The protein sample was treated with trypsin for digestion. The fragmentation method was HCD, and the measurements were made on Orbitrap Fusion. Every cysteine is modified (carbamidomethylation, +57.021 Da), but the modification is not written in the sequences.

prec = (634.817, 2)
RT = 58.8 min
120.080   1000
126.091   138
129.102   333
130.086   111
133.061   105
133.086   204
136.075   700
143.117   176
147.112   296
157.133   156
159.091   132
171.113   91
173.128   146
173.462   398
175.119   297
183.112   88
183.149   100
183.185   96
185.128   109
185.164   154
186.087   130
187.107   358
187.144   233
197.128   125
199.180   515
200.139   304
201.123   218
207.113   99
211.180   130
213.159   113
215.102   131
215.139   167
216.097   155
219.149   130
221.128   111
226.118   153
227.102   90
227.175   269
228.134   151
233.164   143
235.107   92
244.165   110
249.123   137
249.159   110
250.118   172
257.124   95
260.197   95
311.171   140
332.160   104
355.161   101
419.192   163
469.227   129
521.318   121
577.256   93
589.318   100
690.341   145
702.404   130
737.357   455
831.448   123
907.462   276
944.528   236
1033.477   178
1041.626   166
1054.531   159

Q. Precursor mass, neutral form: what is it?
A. Applying (m/z − 1.00728) × 2 yields 1267.619 Da.

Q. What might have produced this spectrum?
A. DVFGITFEQGR - 0.99

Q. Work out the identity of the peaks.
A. {"120.080": "F immonium", "175.119": "y1", "187.107": "a2", "215.102": "b2", "419.192": "b4", "737.357": "y6", "907.462": "y8", "1054.531": "y9"}

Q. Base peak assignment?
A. The identity of the m/z 120.080 peak is F immonium: the immonium ion of phenylalanine.

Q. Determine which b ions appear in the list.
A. b2 and b4.

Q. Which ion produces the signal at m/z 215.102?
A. m/z 215.102 is due to b2, that is, the first 2 residues (DV), charge 1+.

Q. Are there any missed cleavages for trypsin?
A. Zero missed sites.